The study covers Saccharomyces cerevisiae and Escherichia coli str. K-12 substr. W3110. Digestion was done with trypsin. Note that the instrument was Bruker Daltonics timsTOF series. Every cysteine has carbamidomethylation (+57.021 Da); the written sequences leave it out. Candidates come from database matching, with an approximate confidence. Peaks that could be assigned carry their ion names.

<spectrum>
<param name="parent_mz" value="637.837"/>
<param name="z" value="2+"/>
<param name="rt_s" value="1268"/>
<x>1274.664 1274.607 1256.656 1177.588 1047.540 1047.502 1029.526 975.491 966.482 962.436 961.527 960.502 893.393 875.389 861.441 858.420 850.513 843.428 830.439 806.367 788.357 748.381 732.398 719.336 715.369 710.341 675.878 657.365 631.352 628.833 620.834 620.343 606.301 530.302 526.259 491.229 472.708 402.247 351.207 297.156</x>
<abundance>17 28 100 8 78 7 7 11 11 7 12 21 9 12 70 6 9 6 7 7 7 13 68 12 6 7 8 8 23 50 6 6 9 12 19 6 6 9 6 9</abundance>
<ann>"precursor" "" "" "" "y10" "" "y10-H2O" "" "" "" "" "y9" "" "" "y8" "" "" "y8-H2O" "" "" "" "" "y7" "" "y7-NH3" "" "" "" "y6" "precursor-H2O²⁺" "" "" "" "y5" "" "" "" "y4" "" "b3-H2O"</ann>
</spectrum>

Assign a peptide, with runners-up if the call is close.
QVSVETTQGLGR, 99%

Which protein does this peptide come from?
Trigger factor (tig, P0A851, Escherichia coli), residues 2 to 13.

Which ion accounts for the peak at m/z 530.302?
At m/z 530.302: y5, corresponding to the last 5 residues (QGLGR), charge 1+.

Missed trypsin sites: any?
Zero.

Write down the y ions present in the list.
y4, y5, y6, y7, y8, y9 and y10.